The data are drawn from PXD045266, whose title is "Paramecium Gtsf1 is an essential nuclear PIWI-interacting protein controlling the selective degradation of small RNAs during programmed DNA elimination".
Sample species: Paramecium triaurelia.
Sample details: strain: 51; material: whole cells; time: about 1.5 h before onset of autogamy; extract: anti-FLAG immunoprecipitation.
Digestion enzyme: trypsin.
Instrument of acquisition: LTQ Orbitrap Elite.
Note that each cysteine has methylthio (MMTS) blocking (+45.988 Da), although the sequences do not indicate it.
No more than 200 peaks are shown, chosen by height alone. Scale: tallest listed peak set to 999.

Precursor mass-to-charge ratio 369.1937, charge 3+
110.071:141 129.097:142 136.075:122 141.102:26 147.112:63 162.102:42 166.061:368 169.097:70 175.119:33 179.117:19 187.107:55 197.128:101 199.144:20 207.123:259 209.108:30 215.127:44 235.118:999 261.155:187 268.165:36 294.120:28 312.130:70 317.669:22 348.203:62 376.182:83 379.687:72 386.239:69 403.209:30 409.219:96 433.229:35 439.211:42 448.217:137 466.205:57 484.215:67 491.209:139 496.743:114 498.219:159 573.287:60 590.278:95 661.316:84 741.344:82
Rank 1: IPHPAVDDNK
Posterior probability: 99%
Mass error: +2.6 ppm
Backbone bonds with an ion: 9 of 9
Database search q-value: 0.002
Source protein: Uncharacterized protein (POCTA_138.1.T0090058, A0A8S1SCR8)
Residues the ladder does not order: none
Ion assignments: 147.112 -> y1 +K | 261.155 -> y2 +N | 376.182 -> y3 +D | 491.209 -> y4 +D | 590.278 -> y5 +V | 661.316 -> y6 +A | 379.687 -> y7^2+ +P | 448.217 -> y8^2+ +H | 496.743 -> y9^2+ +P | 348.203 -> b3 +IPH | 741.344 -> y7-17 | 439.211 -> y8-18^2+ | 268.165 -> internal PAV | 403.209 -> internal PHPA | 498.219 -> internal PAVDD | 110.071 -> H immonium